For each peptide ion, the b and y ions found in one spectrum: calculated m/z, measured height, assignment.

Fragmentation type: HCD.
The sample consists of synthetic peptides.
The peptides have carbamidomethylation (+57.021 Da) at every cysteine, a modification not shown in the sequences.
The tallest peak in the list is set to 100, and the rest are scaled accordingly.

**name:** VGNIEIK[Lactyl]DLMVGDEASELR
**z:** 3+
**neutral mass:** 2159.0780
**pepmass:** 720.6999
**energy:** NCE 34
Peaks
157.097=4 (b2) / 175.119=16 (y1) / 271.140=8 (b3) / 288.203=18 (y2) / 384.224=5 (b4)
413.737=2 (b7++) / 417.246=5 (y3) / 471.251=3 (b8++) / 504.278=16 (y4) / 513.267=9 (b5)
575.315=21 (y5) / 626.351=10 (b6) / 671.358=2 (b12++) / 704.357=28 (y6) / 819.384=21 (y7)
826.467=3 (b7) / 876.406=100 (y8) / 941.494=31 (b8) / 975.474=46 (y9) / 1054.578=16 (b9)
1106.515=15 (y10) / 1185.618=4 (b10) / 1334.626=3 (y12)
END

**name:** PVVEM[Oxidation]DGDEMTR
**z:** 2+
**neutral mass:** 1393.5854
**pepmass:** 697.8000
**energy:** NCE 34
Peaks
175.119=27 (y1) / 197.128=100 (b2) / 296.197=19 (b3) / 407.207=11 (y3) / 425.239=8 (b4)
536.250=30 (y4) / 708.298=37 (y6) / 823.325=30 (y7) / 970.360=23 (y8) / 1099.403=43 (y9)
1198.471=46 (y10) / 1297.540=8 (y11)
END

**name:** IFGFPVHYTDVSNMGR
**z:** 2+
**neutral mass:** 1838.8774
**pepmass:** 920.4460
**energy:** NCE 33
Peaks
175.119=100 (y1) / 318.181=10 (b3) / 590.264=7 (y10++) / 663.324=9 (y6) / 688.325=7 (y12++)
778.351=6 (y7) / 879.399=13 (y8) / 1042.462=19 (y9) / 1179.521=8 (y10) / 1375.642=19 (y12)
1579.732=7 (y14)
END

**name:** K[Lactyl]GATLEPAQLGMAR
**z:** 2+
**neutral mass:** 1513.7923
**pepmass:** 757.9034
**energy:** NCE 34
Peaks
175.119=17 (y1) / 246.156=2 (y2) / 258.145=16 (b2) / 329.182=32 (b3) / 385.208=1 (b7++)
422.229=2 (y8++) / 430.230=6 (b4) / 434.218=6 (y4) / 543.314=2 (b5) / 547.302=5 (y5)
672.356=2 (b6) / 675.361=3 (y6) / 746.398=4 (y7) / 843.451=100 (y8) / 972.493=38 (y9)
1085.577=25 (y10) / 1186.625=22 (y11) / 1257.662=11 (y12) / 1314.683=12 (y13)
END

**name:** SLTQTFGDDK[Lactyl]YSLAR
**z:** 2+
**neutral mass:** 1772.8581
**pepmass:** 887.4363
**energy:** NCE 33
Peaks
175.119=26 (y1) / 201.123=33 (b2) / 246.156=9 (y2) / 302.171=9 (b3) / 359.240=5 (y3)
430.230=2 (b4) / 446.272=19 (y4) / 531.277=5 (b5) / 609.336=20 (y5) / 809.452=29 (y6)
924.479=28 (y7) / 1039.505=14 (y8) / 1096.527=100 (y9) / 1243.595=78 (y10) / 1344.643=69 (y11)
1472.702=11 (y12) / 1528.717=6 (b13) / 1573.749=11 (y13)
END

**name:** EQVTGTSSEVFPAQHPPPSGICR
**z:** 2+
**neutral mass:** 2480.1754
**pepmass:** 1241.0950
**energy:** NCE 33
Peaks
175.119=4 (y1) / 258.108=7 (b2) / 335.150=2 (y2) / 357.177=2 (b3) / 458.225=2 (b4)
658.830=3 (y12++) / 689.340=4 (y6) / 732.364=2 (y13++) / 786.393=17 (y7) / 883.445=100 (y8)
919.400=4 (b9) / 1020.504=11 (y9) / 1148.563=4 (y10) / 1219.600=5 (y11) / 1316.653=32 (y12)
1463.721=11 (y13) / 1562.790=4 (y14) / 1598.745=4 (b15) / 1691.832=3 (y15) / 1865.896=4 (y17)
1966.944=3 (y18)
END

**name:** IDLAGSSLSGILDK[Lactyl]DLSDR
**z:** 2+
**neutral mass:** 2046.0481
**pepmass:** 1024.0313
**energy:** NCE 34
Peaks
175.119=74 (y1) / 229.118=44 (b2) / 290.146=6 (y2) / 342.202=24 (b3) / 377.178=23 (y3)
490.262=50 (y4) / 605.289=19 (y5) / 805.405=67 (y6) / 920.432=33 (y7) / 1033.516=49 (y8)
1146.600=11 (y9) / 1203.622=68 (y10) / 1290.654=100 (y11) / 1403.738=25 (y12) / 1490.770=29 (y13)
1577.802=21 (y14) / 1634.823=29 (y15)
END

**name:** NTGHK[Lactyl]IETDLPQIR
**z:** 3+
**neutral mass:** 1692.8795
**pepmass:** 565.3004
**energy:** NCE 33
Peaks
175.119=10 (y1) / 216.098=4 (b2) / 257.161=22 (y4++) / 288.203=4 (y2) / 305.651=1 (b5++)
313.703=1 (y5++) / 362.193=1 (b6++) / 410.178=6 (b4) / 416.262=9 (y3) / 426.714=3 (b7++)
477.238=1 (b8++) / 513.314=100 (y4) / 534.751=1 (b9++) / 610.294=12 (b5) / 626.398=24 (y5)
711.391=1 (y11++) / 723.378=12 (b6) / 739.902=1 (y12++) / 741.425=14 (y6) / 790.426=1 (y13++)
842.473=16 (y7) / 852.421=7 (b7) / 971.516=9 (y8) / 1068.496=16 (b9) / 1084.600=3 (y9)
1181.580=1 (b10) / 1284.716=2 (y10)
END